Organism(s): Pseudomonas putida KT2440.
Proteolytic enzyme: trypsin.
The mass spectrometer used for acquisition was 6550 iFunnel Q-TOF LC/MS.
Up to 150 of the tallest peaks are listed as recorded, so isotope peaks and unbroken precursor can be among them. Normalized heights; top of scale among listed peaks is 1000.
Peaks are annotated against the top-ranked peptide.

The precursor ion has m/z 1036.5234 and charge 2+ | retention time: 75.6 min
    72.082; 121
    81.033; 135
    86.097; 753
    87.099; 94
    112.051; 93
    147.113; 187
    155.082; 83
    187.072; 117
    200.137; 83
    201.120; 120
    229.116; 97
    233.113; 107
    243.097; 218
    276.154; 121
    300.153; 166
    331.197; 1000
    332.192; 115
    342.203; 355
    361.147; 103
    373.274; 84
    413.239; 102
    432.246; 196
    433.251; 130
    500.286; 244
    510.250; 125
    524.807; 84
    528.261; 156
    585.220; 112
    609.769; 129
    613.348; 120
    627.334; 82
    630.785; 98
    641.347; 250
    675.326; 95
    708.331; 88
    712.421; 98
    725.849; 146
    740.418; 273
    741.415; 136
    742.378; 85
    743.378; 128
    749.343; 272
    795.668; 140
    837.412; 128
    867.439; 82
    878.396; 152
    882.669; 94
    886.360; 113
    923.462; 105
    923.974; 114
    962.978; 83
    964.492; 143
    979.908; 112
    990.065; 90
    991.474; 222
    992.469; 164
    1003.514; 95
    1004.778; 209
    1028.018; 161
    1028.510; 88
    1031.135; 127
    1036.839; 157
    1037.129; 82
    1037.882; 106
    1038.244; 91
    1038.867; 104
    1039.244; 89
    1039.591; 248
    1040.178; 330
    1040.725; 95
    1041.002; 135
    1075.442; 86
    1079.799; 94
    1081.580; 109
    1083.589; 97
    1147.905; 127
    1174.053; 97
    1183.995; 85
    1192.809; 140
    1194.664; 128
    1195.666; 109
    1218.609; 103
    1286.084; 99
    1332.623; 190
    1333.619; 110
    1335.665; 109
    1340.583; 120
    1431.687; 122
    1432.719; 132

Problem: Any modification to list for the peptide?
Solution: Nope.

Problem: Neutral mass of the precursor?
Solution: It comes to 2071.032 Da, via (m/z − 1.00728) × 2.

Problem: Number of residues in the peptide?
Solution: Number of residues: 19.

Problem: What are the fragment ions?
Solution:
147.113  y1
331.197  y3
432.246  y4
749.343  y7
878.396  y8
991.474  y9
1218.609  y11
1332.623  y12
1431.687  y13
837.412  y15++
229.116  b2
342.203  b3
528.261  b5
641.347  b6
740.418  b7
1081.580  b10
1194.664  b11
510.250  b5-H2O
964.492  b9-H2O
201.120  a2
613.348  a6
712.421  a7
1028.018  prec-NH3++
187.072  int. GE
300.153  int. IGE
413.239  int. LIGE
72.082  immonium V
86.097  immonium L/I
87.099  immonium L/I M+1
741.415  b7 M+1
992.469  y9 M+1
1195.666  b11 M+1
1333.619  y12 M+1

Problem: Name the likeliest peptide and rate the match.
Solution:
* DLIGELVNQVLEGEMTPSK | very high, 99%

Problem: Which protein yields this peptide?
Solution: Uricase/urate oxidase (puuD, Q88IA0), residues 48 to 66.

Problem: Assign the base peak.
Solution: The ion y3 gives the peak at m/z 331.197; it corresponds to the last 3 residues (PSK), charge 1+.

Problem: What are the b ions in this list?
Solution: b2, b3, b5, b6, b7, b10 and b11.